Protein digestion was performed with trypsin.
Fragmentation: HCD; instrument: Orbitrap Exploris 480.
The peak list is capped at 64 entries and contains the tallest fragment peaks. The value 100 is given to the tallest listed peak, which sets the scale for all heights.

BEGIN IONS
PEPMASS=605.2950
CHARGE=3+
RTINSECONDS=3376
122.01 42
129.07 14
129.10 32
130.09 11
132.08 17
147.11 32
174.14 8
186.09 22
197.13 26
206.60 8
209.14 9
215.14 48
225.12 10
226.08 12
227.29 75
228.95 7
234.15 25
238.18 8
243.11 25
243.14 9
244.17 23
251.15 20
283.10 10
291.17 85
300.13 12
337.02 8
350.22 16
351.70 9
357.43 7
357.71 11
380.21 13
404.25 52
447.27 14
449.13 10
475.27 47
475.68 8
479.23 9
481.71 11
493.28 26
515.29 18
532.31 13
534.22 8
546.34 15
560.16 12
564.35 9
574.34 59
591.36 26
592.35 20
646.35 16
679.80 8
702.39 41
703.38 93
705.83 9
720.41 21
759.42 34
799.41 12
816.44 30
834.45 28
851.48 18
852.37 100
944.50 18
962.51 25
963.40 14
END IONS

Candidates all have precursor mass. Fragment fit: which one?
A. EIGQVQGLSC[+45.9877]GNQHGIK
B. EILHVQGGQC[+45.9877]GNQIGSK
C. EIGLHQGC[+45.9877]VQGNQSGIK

EILHVQGGQC[+45.9877]GNQIGSK (B).

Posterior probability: 99%
Peak identities: 147.11 = y1 +K | 234.15 = y2 +S | 291.17 = y3 +G | 404.25 = y4 +I | 532.31 = y5 +Q | 646.35 = y6 +N | 703.38 = y7 +G | 852.37 = y8 +C[+45.9877] | 243.14 = b2 +EI | 493.28 = b4 +LH | 592.35 = b5 +V | 720.41 = b6 +Q | 834.45 = b8 +GG | 962.51 = b9 +Q | 129.10 = y1-H2O | 130.09 = y1-NH3 | 515.29 = y5-NH3 | 963.40 = y9-NH3 | 481.71 = y9-H2O++ | 225.12 = b2-H2O | 475.27 = b4-H2O | 574.34 = b5-H2O | 702.39 = b6-H2O | 351.70 = b6-H2O++ | 759.42 = b7-H2O | 380.21 = b7-H2O++ | 816.44 = b8-H2O | 944.50 = b9-H2O | 215.14 = a2 | 564.35 = a5 | 186.09 = int. QG | 243.11 = int. NQ | 251.15 = int. LH | 300.13 = int. GNQ | 350.22 = int. LHV | 449.13 = int. QC[+45.9877]GN